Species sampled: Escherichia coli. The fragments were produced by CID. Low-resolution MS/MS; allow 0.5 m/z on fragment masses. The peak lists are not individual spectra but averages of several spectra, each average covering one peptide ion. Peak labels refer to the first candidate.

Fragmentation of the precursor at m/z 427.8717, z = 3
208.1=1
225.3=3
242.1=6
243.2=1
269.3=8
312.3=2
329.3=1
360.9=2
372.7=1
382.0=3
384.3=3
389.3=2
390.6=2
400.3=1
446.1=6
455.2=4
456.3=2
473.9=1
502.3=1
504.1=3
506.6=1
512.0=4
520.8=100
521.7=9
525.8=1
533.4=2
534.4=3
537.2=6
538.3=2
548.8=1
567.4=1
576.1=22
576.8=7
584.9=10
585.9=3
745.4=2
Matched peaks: 537.2 -> y4, 269.3 -> y4++, 455.2 -> y7++ +EQD, 520.8 -> y8++ +M, 584.9 -> y9++ +Q, 242.1 -> b2 +LQ, 576.1 -> y9-H2O++ or y9-NH3++, 538.3 -> y4 M+1
Match: LQMEQDPQHR (prob. 0.99)
Chemical formula: C52H84N18O18S
Intensity explained: 70%
Bond coverage: 4 of 9
From protein: Protein AsmA (asmA, P28249)
Location: 174-183
Species: Escherichia coli